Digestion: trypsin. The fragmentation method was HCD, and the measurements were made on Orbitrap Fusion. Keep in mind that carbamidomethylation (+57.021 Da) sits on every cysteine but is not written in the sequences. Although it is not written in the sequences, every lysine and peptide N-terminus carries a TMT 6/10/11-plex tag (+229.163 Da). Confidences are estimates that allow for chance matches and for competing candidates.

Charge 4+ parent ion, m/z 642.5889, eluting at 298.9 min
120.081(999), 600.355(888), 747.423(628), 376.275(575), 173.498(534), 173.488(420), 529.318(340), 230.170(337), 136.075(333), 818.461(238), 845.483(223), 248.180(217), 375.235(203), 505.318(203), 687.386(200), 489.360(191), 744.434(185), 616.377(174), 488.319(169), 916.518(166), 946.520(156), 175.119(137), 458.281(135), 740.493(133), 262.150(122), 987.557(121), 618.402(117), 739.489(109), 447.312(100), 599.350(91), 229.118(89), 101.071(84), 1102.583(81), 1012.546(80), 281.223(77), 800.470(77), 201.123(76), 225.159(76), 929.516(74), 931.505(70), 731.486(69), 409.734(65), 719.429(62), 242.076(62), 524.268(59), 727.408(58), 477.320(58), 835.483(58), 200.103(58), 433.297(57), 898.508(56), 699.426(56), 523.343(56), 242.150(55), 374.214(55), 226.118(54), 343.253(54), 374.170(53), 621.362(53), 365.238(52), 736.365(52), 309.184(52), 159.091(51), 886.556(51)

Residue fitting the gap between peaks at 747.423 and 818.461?
The step is 71.038; alanine (A) has residue mass 71.037 and matches it.

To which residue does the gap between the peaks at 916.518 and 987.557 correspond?
Here the gap is 71.039, a match for alanine (A) with its residue mass of 71.037.

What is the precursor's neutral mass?
In daltons, 2566.326, from (m/z − 1.00728) × 4.

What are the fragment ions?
{"101.071": "imm Q", "120.081": "imm F", "175.119": "y1", "200.103": "int. AQ", "201.123": "int. LS", "229.118": "int. DL", "230.170": "cleaved tag", "242.150": "int. QL", "262.150": "y2", "375.235": "y3", "458.281": "b2", "488.319": "y4", "529.318": "b3", "599.350": "y5-NH3", "600.355": "b4", "616.377": "y5", "719.429": "a5", "727.408": "y6-NH3", "744.434": "y6", "747.423": "b5", "818.461": "b6", "845.483": "y7", "898.508": "y8-H2O", "916.518": "y8", "946.520": "b7", "987.557": "y9", "1102.583": "y10"}

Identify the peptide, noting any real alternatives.
1. EVAAFAQFGSDLDAATQQLLSR, secure, 99%

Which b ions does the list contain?
b2, b3, b4, b5, b6 and b7.

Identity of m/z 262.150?
Ion y2 is the peak at m/z 262.150: the last 2 residues (SR), charge 1+.